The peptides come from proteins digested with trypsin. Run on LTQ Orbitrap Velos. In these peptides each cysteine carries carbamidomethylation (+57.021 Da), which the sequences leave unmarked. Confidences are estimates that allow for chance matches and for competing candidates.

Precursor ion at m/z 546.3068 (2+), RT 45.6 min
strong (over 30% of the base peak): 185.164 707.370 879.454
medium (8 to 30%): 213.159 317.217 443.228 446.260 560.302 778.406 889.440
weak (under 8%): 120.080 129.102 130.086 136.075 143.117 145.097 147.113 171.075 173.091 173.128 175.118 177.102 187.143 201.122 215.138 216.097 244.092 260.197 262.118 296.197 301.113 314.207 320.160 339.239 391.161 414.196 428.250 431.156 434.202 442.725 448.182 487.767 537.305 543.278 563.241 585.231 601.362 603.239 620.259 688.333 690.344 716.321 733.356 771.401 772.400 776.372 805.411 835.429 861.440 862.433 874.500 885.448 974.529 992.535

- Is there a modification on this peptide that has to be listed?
  No.

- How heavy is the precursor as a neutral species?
  By the relation M = (m/z − 1.00728) × 2, M is 1090.599 Da.

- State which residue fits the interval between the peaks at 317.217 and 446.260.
  Observed difference: 129.043. Matching residue: glutamate (E). Residue mass: 129.043.

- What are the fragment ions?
  879.454: y8
185.164: a2
707.370: y6
213.159: b2
778.406: y7
317.217: y3
560.302: y5
446.260: y4
145.097: TA-CO internal
992.535: y9
120.080: Imm-F
147.113: y1
301.113: NEG internal
173.091: TA internal
129.102: y1-H2O
187.143: IT-CO internal
314.207: b3
262.118: FN internal
296.197: b3-H2O
861.440: y8-H2O
215.138: IT internal
862.433: y8-NH3
244.092: NE internal
428.250: y4-H2O
130.086: y1-NH3
260.197: y2
543.278: y5-NH3
448.182: FNEG internal
487.767: y9-H2O++
320.160: TAF internal
690.344: y6-NH3
434.202: TAFN internal
974.529: y9-H2O
216.097: NE-CO internal
414.196: NEGL internal
391.161: FNE internal
537.305: prec-H2O++

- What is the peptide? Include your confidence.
  VITAFNEGLK
Posterior probability: 0.99
Runners-up: none close

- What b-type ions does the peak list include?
  b2 and b3.